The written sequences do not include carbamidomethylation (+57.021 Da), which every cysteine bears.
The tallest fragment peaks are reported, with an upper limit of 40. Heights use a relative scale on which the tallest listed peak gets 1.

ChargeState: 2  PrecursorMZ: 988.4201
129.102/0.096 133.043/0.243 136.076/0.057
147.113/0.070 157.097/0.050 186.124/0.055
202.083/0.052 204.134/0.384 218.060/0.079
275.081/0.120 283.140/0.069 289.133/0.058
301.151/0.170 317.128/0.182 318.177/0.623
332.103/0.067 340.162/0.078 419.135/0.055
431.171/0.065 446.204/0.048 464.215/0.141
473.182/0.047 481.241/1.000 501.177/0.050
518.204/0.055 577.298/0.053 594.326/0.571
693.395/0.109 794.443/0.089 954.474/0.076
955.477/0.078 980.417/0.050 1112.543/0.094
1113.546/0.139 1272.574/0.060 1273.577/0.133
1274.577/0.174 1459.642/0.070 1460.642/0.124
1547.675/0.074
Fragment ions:
129.102  a2
133.043  imm(C(cam))
136.076  imm(Y)
147.113  y1
157.097  b2
186.124  y2-H2O
202.083  internal NS
204.134  y2
218.060  internal GC
275.081  internal CN
289.133  a3
301.151  y3-NH3
317.128  b3
318.177  y3
332.103  internal GCN
419.135  internal GCNS
431.171  b4
464.215  y4-NH3
481.241  y4
501.177  b5-NH3
518.204  b5
577.298  y5-NH3
594.326  y5
693.395  y6
794.443  y7
954.474  y8
955.477  y8 13C
1112.543  y10
1272.574  y11
Peptide: VGCNSGECGTCTVIYNGK - 0.99
Precursor error: +1.1 ppm
Matched intensity: 83%
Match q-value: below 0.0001
From protein: Aldehyde oxidoreductase (SMUL_2101, A0AA86AMD8)
Taxon: Sulfurospirillum multivorans
Measured neutral mass: 1974.826 Da

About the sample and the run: Species in the dataset: Sulfurospirillum multivorans and Sulfurospirillum cavolei NBRC 109482. The sample: material: cells; extract: crude extract, short SDS gel cleanup. The proteins had been digested by trypsin. The spectra come from Orbitrap Fusion, and fragmentation was by HCD.